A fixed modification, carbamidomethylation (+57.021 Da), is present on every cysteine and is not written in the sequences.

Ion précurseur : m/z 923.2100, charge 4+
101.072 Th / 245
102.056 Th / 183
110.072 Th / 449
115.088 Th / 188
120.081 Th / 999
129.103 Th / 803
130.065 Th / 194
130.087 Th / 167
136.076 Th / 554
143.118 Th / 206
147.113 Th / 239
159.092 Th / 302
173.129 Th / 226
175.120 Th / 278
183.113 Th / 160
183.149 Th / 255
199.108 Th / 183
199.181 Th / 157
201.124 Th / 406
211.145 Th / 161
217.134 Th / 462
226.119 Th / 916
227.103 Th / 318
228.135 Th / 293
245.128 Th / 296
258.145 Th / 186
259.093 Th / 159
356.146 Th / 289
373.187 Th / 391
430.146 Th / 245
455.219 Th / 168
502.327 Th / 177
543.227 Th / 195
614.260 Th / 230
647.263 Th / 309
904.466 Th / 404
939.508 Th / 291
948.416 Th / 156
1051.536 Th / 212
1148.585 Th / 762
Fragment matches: 120.081 is imm(F), 129.103 is y1-H2O, 1148.585 is y10, 110.072 is imm(H), 201.124 is b2, 904.466 is y8, 373.187 is PQF internal, 356.146 is PEE internal, 101.072 is imm(Q), 147.113 is y1, 173.129 is a2, 1051.536 is y9, 258.145 is y2-H2O, 102.056 is imm(E), 502.327 is y4, 455.219 is PEEV internal, 130.087 is y1-NH3, 183.113 is b2-H2O
Best hit: LSPQFPNEEDSFHKFVAPEEVLPFTEGDILEK at M+1
Probability: 0.60
Alternative assignments: nothing close

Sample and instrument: The sample was prepared from Homo sapiens. The sample: material: peripheral blood mononuclear cells; treatment: inflammatory stimulation; extract: cytoplasmic protein fraction; method: Q Exactive, shotgun LC-MS/MS. Enzymatic digestion was performed using trypsin. Fragmented using HCD.